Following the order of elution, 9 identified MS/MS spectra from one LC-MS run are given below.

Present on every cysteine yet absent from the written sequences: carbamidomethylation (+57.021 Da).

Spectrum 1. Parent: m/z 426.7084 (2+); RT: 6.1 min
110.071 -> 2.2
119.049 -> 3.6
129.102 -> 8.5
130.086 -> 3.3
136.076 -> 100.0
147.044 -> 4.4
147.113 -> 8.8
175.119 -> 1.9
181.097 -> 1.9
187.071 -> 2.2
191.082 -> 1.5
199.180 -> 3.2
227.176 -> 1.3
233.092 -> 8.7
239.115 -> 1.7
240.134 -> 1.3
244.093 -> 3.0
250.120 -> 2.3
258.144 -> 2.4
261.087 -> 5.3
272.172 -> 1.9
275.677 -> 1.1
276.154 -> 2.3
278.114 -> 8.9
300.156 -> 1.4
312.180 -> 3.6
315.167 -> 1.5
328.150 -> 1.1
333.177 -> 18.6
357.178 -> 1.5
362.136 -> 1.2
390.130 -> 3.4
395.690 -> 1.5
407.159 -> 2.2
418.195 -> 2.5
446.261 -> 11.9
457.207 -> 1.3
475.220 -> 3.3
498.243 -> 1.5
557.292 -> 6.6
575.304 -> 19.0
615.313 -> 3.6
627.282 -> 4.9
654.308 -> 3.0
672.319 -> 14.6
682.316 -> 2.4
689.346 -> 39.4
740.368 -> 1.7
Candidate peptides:
- YNELGEK, probability 0.99
PTMs: none; Residues the ladder does not order: none
Interpreted peaks:
- y1, 147.113
- y2, 276.154
- y3, 333.177
- y4, 446.261
- y5, 575.304
- y6, 689.346
- b2, 278.114
- b3, 407.159
- y1-H2O, 129.102
- y1-NH3, 130.086
- y2-H2O, 258.144
- y3-H2O, 315.167
- y5-H2O, 557.292
- y6-NH3, 672.319
- b2-NH3, 261.087
- b3-NH3, 390.130
- a2, 250.120
- prec-NH3 2+, 418.195
- internal-GE, 187.071
- internal-NE, 244.093
- internal-ELG, 300.156
- internal-NEL, 357.178
- imm Y, 136.076

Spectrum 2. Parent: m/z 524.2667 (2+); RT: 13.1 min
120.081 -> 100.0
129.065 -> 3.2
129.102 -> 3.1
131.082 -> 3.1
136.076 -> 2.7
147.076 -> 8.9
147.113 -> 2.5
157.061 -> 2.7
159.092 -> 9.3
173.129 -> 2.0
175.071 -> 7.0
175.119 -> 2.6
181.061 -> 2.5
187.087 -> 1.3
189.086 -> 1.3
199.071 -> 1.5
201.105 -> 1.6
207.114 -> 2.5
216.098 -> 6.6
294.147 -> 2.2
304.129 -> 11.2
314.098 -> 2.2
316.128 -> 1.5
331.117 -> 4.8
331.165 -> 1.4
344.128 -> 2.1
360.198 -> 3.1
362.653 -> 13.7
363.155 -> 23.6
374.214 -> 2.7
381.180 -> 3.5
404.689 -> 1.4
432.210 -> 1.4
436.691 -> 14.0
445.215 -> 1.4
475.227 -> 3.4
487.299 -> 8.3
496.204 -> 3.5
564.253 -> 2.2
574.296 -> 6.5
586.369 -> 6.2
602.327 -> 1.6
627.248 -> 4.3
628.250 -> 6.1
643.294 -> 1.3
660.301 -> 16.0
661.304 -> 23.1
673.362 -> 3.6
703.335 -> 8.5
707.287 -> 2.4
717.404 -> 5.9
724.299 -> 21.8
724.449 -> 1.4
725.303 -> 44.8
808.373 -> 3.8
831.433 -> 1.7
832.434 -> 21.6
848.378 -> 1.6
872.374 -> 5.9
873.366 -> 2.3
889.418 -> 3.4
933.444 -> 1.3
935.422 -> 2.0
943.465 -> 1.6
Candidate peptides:
- SQDMVIQAR, probability 0.90
PTMs: none; Residues the ladder does not order: S1-Q2, Q7-A8
Interpreted peaks:
- y1, 175.119
- y3, 374.214
- y4, 487.299
- y5, 586.369
- y6, 717.404
- y7, 832.434
- b2, 216.098
- y8-NH3, 943.465
- b2-NH3, 199.071
- b3-NH3, 314.098
Further peaks fit a co-eluting peptide: SAWEVDQGR (2+), giving y3 360.198, y4 475.227, y5 574.296, y6 703.335, y7 889.418

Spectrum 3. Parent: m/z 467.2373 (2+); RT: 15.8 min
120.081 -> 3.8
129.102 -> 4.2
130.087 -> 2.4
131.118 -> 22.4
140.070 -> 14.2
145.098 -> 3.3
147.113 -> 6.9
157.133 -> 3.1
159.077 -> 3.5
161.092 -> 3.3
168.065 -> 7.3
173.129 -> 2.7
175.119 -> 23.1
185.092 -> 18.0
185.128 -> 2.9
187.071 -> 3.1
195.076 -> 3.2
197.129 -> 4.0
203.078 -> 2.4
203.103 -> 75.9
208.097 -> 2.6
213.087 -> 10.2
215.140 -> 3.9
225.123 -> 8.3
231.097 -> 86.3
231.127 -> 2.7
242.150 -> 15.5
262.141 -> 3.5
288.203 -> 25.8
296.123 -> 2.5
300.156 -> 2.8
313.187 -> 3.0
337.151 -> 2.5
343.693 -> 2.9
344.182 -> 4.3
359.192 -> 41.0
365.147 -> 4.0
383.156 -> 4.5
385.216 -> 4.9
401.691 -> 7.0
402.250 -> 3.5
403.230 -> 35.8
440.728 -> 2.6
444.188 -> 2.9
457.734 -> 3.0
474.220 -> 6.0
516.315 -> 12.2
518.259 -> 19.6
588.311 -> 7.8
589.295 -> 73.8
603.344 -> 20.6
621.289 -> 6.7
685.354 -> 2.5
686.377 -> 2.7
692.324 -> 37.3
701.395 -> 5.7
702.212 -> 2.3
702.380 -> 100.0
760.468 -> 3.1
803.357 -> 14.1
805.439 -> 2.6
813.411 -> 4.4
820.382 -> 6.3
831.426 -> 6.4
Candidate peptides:
- LQAFDPDK, probability 0.99
PTMs: none; Residues the ladder does not order: none
Interpreted peaks:
- y1, 147.113
- y2, 262.141
- y3, 359.192
- y4, 474.220
- y5, 621.289
- y6, 692.324
- y7, 820.382
- b2, 242.150
- b3, 313.187
- y1-H2O, 129.102
- y1-NH3, 130.087
- y7-NH3, 803.357
- y7-H2O 2+, 401.691
- b2-NH3, 225.123
- imm F, 120.081
Further peaks fit a co-eluting peptide: ETTSLDLR (2+), giving y1 175.119, b2 231.097, y2 288.203, y3 403.230, y4 516.315, y5 603.344, y7 805.439

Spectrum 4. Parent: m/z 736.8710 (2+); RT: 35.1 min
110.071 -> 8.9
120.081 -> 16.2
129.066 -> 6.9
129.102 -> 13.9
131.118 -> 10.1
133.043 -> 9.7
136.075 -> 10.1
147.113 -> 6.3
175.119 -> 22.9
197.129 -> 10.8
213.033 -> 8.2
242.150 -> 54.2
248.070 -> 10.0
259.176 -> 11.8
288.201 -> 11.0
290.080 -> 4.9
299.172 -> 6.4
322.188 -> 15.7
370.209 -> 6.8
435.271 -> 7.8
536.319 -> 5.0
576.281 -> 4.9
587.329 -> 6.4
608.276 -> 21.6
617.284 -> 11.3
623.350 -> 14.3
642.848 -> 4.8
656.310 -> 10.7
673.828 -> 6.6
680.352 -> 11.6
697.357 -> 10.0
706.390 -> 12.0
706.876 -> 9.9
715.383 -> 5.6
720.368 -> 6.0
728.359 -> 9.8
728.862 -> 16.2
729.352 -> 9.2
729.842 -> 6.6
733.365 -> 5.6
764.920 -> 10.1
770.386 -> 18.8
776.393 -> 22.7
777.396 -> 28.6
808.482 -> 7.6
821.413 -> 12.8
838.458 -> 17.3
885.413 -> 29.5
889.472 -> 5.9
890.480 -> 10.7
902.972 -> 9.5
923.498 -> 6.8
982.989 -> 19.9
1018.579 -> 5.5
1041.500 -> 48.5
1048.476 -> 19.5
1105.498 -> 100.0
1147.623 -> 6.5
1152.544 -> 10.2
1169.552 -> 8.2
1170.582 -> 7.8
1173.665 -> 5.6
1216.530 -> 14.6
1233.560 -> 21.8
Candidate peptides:
- NPDEKIPEIDFR, probability 0.90
PTMs: none; Residues the ladder does not order: N1-K5, P7-D10
Interpreted peaks:
- y1, 175.119
- y2, 322.188
- y6, 776.393
- y7, 889.472
- b6, 697.357
- b10 2+, 576.281
- prec-NH3 2+, 728.359
- imm F, 120.081
- prec-NH3 2+ isotope, 728.862

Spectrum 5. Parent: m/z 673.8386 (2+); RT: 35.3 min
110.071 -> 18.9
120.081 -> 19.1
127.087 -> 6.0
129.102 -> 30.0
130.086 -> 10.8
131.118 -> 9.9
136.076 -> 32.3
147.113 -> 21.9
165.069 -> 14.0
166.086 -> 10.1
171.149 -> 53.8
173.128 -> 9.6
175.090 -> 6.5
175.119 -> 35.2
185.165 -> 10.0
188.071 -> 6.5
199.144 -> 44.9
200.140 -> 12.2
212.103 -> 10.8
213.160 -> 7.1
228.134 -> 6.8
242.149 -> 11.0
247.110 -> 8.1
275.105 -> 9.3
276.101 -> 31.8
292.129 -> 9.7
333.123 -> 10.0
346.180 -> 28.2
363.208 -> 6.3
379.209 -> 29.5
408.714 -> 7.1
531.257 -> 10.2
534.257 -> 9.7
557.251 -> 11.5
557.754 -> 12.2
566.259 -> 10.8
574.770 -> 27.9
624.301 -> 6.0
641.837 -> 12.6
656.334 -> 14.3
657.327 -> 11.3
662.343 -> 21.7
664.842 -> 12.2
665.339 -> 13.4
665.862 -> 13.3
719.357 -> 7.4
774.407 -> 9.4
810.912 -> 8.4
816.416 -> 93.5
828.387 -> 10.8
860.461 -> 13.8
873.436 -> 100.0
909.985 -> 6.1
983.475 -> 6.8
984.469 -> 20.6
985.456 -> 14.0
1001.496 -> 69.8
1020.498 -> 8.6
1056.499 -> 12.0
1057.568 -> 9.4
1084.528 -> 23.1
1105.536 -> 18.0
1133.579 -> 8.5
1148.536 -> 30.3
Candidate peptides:
- VVM[Oxidation]QGPGPWGFR, probability 0.99
PTMs: oxidation on M3; Residues the ladder does not order: P8-W9, G10-F11
Interpreted peaks:
- y1, 175.119
- y3, 379.209
- y5, 662.343
- y6, 719.357
- y7, 816.416
- y7 2+, 408.714
- y8, 873.436
- y9, 1001.496
- y10, 1148.536
- y10 2+, 574.770
- y11 2+, 624.301
- b2, 199.144
- b3, 346.180
- b5, 531.257
- y9-NH3, 984.469
- y10-CH4SO, 1084.528
- y10-NH3 2+, 566.259
- a2, 171.149
- prec-CH4SO 2+, 641.837
- internal-GPG, 212.103
- internal-VM[Oxidation], 247.110
- internal-M[Oxidation]Q, 276.101
- internal-M[Oxidation]QG, 333.123
- imm F, 120.081

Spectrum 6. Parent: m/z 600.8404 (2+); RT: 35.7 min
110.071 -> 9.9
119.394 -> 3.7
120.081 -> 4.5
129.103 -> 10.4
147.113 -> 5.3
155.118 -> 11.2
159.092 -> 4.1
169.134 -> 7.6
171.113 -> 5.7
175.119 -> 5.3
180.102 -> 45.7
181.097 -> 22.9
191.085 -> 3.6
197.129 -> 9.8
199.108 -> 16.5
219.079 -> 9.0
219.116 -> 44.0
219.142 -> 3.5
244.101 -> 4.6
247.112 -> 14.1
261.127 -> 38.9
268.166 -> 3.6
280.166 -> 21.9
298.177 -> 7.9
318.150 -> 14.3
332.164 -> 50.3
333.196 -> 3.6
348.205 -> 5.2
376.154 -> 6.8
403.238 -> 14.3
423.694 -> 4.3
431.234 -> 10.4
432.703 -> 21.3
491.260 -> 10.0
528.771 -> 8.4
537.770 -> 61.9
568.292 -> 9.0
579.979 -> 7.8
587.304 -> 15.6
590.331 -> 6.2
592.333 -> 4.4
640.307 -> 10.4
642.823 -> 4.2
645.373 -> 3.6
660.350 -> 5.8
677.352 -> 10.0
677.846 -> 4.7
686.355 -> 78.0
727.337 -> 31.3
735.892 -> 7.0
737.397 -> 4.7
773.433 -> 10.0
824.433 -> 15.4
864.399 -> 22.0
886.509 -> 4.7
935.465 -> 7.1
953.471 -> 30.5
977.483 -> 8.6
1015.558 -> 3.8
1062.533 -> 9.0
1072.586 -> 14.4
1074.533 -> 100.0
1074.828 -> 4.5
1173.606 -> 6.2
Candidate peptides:
- KGEILAEVWR, probability 0.90
PTMs: none; Residues the ladder does not order: A6-W9
Interpreted peaks:
- y1, 175.119
- y5, 660.350
- y6, 773.433
- y7, 886.509
- y8, 1015.558
- y9, 1072.586
- b6-NH3 2+, 298.177
- prec-NH3 2+, 592.333
- imm W, 159.092
Further peaks fit a co-eluting peptide: IM[Oxidation]AVPTVPLHSSGFSSR (3+), giving b2 261.127, b3 332.164, b4 431.234, y6 640.307, y7 727.337, y8 864.399, y9 977.483, y10 1074.533, y11 1173.606

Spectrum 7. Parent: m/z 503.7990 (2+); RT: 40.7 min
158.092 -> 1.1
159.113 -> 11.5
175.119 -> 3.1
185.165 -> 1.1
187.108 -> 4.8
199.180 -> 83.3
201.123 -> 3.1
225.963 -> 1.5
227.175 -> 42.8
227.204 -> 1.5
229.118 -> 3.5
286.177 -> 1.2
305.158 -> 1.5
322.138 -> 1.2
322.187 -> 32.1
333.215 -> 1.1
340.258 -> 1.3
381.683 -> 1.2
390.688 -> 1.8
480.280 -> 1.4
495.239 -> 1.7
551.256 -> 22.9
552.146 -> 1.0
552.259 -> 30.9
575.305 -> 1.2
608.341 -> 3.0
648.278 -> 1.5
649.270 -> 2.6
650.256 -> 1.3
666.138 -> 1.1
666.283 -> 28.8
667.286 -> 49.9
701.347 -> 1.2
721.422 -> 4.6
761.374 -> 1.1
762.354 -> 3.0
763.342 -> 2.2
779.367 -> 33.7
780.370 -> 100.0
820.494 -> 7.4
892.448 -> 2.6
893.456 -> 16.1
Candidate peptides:
- SVVIQFSVK, probability 0.90
PTMs: none; Residues the ladder does not order: S1-V2, S7-K9
Interpreted peaks:
- y3, 333.215
- y4, 480.280
- y5, 608.341
- y6, 721.422
- y7, 820.494
- b2, 187.108
- b3, 286.177
- a2, 159.113
Further peaks fit a co-eluting peptide: LLLDGGDFR (2+), giving y1 175.119, b2 227.175, y2 322.187, b3 340.258, y5 551.256, y6 666.283, y7 779.367, y8 892.448

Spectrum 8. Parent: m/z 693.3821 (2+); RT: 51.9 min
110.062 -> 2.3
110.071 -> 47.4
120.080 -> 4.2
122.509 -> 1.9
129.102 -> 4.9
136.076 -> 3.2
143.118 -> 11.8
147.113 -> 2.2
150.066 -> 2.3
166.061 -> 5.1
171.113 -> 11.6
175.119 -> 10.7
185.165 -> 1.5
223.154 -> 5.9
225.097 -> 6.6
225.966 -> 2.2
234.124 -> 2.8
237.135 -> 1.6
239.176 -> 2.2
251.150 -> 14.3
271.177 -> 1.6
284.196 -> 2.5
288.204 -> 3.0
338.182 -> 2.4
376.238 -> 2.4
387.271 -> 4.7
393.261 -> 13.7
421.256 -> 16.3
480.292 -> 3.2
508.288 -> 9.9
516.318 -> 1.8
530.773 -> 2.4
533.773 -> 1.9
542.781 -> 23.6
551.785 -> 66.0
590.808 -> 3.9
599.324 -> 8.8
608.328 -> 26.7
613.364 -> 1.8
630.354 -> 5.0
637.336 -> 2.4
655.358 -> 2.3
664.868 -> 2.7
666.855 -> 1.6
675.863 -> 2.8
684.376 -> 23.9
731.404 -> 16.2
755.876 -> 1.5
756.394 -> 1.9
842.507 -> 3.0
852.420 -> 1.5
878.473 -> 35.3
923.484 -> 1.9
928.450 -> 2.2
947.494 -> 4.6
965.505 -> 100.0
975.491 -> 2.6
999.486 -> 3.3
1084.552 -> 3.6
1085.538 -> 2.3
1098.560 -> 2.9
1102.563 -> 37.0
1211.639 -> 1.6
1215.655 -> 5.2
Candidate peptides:
- IVAKDGFFGLYR, probability 0.90
PTMs: none; Residues the ladder does not order: I1-A3, K4-F7, G9-L10
Interpreted peaks:
- y1, 175.119
- y2, 338.182
- y4, 508.288
- y5, 655.358
- y9, 1102.563
- y9 2+, 551.785
- b3, 284.196
- b7, 731.404
- b8, 878.473
- b11, 1211.639
- y9-H2O, 1084.552
- y9-NH3, 1085.538
- y9-H2O 2+, 542.781
- a2, 185.165
- prec-H2O 2+, 684.376
- internal-VA-CO, 143.118
- internal-VA, 171.113
- imm F, 120.080
- imm Y, 136.076

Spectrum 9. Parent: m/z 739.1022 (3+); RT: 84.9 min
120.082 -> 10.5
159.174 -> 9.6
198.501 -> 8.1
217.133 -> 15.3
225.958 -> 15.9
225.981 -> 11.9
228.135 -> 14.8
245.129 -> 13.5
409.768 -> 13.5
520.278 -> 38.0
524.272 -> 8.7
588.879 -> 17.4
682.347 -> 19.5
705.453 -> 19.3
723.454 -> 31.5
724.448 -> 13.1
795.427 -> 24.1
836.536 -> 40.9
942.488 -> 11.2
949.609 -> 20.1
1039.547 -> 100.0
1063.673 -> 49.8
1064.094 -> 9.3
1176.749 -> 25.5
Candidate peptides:
- RIPVLGSILNLPFISAYVDK, probability 0.90
PTMs: none; Residues the ladder does not order: R1-S7, L9-N10, S15-A16, Y17-K20
Interpreted peaks:
- y4, 524.272
- y6, 682.347
- y7, 795.427
- y8, 942.488
- y9, 1039.547
- y9 2+, 520.278
- b7, 723.454
- b8, 836.536
- b10, 1063.673
- b11, 1176.749
- b11 2+, 588.879
- b8-H2O 2+, 409.768
- internal-PF-CO, 217.133
- internal-LN, 228.135
- internal-PF, 245.129
- imm F, 120.082

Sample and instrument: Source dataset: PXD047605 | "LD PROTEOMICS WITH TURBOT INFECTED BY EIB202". Sample: Scophthalmus maximus. The sample: material: liver lipid droplets; time: 48 hours post-injection; treatment: PBS injection (control). Digestion: trypsin. The mass spectrometer used was Q Exactive HF, with HCD as the fragmentation method.